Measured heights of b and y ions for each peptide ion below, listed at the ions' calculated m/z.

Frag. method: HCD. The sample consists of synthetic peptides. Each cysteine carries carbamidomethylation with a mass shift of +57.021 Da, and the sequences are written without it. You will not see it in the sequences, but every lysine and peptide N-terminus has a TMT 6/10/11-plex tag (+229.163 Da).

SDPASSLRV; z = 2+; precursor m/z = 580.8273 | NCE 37
118.086 2 y1+
274.187 2 y2+
317.202 7 b1+
387.271 2 y3+
432.229 100 b2+
474.303 1 y4+
522.288 14 b8++
529.282 3 b3+
561.336 2 y5+
600.319 9 b4+
632.373 1 y6+
687.351 5 b5+
729.425 90 y7+
774.383 13 b6+
844.452 3 y8+
887.467 4 b7+

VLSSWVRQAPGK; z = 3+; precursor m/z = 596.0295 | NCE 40
265.679 12 y3++
329.239 39 b1+
376.276 24 y1+
433.297 22 y2+
442.323 20 b2+
443.277 2 y6++
492.811 2 y7++
529.355 20 b3+
530.350 100 y3+
585.851 2 y8++
593.351 20 b8++
601.387 29 y4+
616.387 41 b4+
628.869 7 b9++
629.367 10 y9++
672.883 17 y10++
705.906 2 b11++
729.446 46 y5+
802.466 37 b5+
885.547 2 y6+
901.534 15 b6+
1057.636 5 b7+
1257.727 5 y9+
1344.759 2 y10+
1457.843 10 y11+

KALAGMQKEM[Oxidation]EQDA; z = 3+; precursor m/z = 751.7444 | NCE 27
205.082 18 y2+
294.218 23 b1++
329.736 18 b2++
333.140 18 y3+
386.278 82 b3++
421.797 100 b4++
450.308 45 b5++
515.828 55 b6++
579.857 55 b7++
587.428 18 b1+
758.486 86 b8++
771.549 14 b3+
823.007 68 b9++
842.586 23 b4+
896.525 23 b10++
961.046 45 b11++
1095.519 18 y7+
1411.640 9 y10+